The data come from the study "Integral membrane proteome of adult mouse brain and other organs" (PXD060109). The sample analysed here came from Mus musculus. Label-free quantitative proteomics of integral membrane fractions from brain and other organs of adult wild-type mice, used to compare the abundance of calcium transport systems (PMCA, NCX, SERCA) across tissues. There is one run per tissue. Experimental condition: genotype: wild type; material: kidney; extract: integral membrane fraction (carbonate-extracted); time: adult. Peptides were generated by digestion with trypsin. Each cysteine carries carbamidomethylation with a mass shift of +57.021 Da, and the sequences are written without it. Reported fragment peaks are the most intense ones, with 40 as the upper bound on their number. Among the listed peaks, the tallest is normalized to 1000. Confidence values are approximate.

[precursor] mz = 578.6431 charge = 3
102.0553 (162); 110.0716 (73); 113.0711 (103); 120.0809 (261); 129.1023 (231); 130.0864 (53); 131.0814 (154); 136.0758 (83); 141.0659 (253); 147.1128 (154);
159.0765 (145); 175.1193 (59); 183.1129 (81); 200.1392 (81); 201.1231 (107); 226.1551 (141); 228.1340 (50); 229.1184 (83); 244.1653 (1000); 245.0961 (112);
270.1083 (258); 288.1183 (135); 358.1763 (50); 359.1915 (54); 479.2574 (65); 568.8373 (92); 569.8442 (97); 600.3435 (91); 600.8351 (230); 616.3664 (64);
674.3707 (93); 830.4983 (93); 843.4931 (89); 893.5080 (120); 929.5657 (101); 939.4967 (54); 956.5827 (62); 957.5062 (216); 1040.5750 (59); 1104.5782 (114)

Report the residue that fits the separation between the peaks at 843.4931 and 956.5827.
Difference 113.0896, in line with leucine or isoleucine (L/I) (residue mass 113.0841).

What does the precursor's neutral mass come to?
It is 1732.907 Da, since (m/z − 1.00728) × 3 gives that value.

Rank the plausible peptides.
#1 GTEVFPM(ox)LGSVLKDPK | 0.99

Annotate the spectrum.
- 102.0553: Imm-E
- 120.0809: Imm-F
- 129.1023: y(1)-H2O
- 130.0864: y(1)-NH3
- 131.0814: a(2)
- 141.0659: b(2)-H2O
- 147.1128: y(1)
- 159.0765: b(2)
- 201.1231: int. EV-CO
- 226.1551: y(2)-H2O
- 229.1184: int. EV
- 244.1653: y(2)
- 245.0961: int. PM(ox)
- 270.1083: b(3)-H2O
- 288.1183: b(3)
- 358.1763: int. PM(ox)L
- 359.1915: y(3)
- 568.8373: y(11)-CH4SO(2+)
- 600.8351: y(11)(2+)
- 674.3707: y(12)(2+)
- 843.4931: y(8)
- 956.5827: y(9)

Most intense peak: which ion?
m/z 244.1653, ion y(2), the last 2 residues (PK), charge 1+.

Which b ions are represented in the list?
b2 and b3.